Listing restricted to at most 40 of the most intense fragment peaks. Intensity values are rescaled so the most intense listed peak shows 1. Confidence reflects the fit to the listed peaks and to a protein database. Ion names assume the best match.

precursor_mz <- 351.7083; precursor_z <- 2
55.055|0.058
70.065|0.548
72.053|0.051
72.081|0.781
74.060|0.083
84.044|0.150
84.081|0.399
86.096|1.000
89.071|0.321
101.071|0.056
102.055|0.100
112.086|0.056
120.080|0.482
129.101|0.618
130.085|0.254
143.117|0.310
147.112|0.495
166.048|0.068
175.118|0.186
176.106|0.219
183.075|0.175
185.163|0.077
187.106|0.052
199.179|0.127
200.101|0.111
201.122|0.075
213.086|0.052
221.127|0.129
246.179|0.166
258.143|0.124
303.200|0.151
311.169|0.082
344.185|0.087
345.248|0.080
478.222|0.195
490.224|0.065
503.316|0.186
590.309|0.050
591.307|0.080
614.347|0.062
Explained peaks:
- Imm-V, 72.081
- Imm-Q-NH3, 84.044
- Imm-K-NH3, 84.081
- Imm-L/I, 86.096
- Imm-Q, 101.071
- y1-H2O, 129.101
- y1-NH3, 130.085
- y1, 147.112
- b2-NH3, 183.075
- b2, 200.101
- internal SL, 201.122
- y2, 246.179
- internal SLG, 258.143
- y3, 303.200
- y5, 503.316
- y6-NH3, 614.347
Top candidate: AQSLGVK (95%)
Mods: none
Elemental formula: C30H55N9O10
Precursor error: -7.3 ppm
Bonds covered: 4 of 6
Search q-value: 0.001
From protein: Argininosuccinate synthase (argG, A0A0K2G8A9)

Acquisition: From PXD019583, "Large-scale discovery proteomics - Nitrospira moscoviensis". Sample from Nitrospira moscoviensis. Recorded for this sample: run type: fraction series; strain: M-1; genome: NZ_CP011801.1; material: cells; medium: NOB mineral salts medium with nitrite; setting: membrane bioreactor, steady state; extract: soluble protein fraction, high pH reversed-phase fractionated; fraction: high pH fraction 1. Cleavage enzyme: trypsin. These spectra were measured on Q Exactive.